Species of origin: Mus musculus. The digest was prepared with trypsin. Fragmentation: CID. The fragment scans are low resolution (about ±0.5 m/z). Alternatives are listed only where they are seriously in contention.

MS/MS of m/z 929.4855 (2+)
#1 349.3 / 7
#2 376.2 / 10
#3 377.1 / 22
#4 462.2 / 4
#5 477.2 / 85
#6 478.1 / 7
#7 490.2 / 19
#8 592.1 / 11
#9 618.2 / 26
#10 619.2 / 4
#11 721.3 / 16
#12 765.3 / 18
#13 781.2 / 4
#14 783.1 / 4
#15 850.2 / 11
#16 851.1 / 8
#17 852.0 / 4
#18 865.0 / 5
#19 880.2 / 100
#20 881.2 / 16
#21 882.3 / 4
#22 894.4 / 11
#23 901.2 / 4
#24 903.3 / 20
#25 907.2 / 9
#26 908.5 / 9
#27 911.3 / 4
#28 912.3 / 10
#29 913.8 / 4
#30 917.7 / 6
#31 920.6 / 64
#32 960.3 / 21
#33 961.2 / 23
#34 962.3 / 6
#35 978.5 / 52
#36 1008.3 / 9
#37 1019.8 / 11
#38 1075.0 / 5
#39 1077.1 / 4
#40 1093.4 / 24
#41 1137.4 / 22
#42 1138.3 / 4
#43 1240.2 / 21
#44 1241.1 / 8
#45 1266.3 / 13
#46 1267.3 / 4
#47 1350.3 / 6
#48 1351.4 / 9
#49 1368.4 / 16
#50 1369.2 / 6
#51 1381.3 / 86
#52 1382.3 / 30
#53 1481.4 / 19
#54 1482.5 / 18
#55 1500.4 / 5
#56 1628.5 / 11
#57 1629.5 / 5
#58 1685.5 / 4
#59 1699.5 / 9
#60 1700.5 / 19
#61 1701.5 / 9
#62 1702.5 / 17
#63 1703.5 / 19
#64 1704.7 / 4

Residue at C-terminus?
The residue is lysine (K).

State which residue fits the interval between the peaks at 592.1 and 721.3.
They sit 129.2 apart, and that matches glutamate (E) (residue mass 129.0).

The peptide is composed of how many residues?
It has 11 residues.

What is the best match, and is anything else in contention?
1. (tmt)-FIQFDQEEDTK(tmt) | very high, 99%

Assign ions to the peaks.
| m/z | ion |
|---|---|
| 349.3 | a(1) |
| 376.2 | y(1) |
| 377.1 | b(1) |
| 462.2 | a(2) |
| 477.2 | y(2) |
| 478.1 | y(2)+i |
| 490.2 | b(2) |
| 592.1 | y(3) |
| 618.2 | b(3) |
| 619.2 | b(3)+i |
| 721.3 | y(4) |
| 765.3 | b(4) |
| 850.2 | y(5) |
| 880.2 | b(5) |
| 881.2 | b(5)+i |
| 920.6 | precursor-18(2+) |
| 960.3 | y(6)-18 |
| 961.2 | y(6)-17 |
| 962.3 | y(6)-17+i |
| 978.5 | y(6) |
| 1008.3 | b(6) |
| 1093.4 | y(7) |
| 1137.4 | b(7) |
| 1138.3 | b(7)+i |
| 1240.2 | y(8) |
| 1241.1 | y(8)+i |
| 1266.3 | b(8) |
| 1267.3 | b(8)+i |
| 1350.3 | y(9)-18 |
| 1351.4 | y(9)-17 |
| 1368.4 | y(9) |
| 1369.2 | y(9)+i |
| 1381.3 | b(9) |
| 1382.3 | b(9)+i |
| 1481.4 | y(10) |

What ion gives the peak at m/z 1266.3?
Peak at m/z 1266.3, assigned b(8): the first 8 residues (FIQFDQEE), charge 1+.

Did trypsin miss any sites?
None present.